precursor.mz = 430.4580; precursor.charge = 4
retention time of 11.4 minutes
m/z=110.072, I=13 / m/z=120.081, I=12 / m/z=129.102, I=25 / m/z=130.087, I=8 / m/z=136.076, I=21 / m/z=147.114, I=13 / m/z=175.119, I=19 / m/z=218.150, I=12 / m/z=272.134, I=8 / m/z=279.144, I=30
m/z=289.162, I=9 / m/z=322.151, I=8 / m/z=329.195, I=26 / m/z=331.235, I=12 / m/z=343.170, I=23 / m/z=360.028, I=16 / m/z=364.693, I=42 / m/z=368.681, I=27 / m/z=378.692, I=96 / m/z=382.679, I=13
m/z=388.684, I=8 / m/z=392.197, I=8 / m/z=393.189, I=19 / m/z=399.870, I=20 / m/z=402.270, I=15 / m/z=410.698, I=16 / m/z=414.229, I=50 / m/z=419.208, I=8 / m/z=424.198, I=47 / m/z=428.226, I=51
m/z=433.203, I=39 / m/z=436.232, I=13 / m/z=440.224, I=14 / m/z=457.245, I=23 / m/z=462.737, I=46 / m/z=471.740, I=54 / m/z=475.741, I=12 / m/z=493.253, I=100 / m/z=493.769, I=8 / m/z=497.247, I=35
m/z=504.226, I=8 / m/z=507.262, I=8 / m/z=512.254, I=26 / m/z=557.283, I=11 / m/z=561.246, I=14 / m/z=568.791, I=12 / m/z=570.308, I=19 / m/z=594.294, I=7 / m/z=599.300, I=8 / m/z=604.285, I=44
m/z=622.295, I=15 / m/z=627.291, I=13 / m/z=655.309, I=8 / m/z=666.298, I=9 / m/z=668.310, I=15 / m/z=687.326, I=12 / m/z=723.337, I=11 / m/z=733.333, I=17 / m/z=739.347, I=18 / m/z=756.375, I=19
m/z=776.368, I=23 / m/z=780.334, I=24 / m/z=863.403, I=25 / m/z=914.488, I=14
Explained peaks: immonium H 110.07, immonium Y 136.08, y1 175.12, y2 322.15, y3-CH4SO 329.20, b7++ 382.68, y3 393.19, b8-H2O++ 424.20, b8++ 433.20, y4-NH3 504.23, y5-NH3 561.25, a6 599.30, b6 627.29, b12-NH3++ 655.31, y11-NH3++ 668.31, b9-CH4SO 914.49
ID: TGHAM(ox)LHTLYGQAM(ox)R, probability 90%
Elemental formula: C72H115N23O22S2; Error: +0.0 ppm; Bond coverage: 6 of 14; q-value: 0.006; Protein match: Succinate dehydrogenase [ubiquinone] flavoprotein subunit, mitochondrial (PPAR00522_LOCUS1263, A0A7S0UQ10); Location: 170-184; Precursor neutral mass: 1717.803 Da; Residues whose order the peaks leave open: T1-L6, L9-Q12

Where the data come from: This sample is of Polytomella sp. SAG 198.80 origin. Experimental condition: strain: SAG 198.80; material: cells; medium: HBP medium with butyrate (1 gC/L); time: exponential growth phase. Protein digestion was performed with trypsin. Spectra from Q Exactive HF.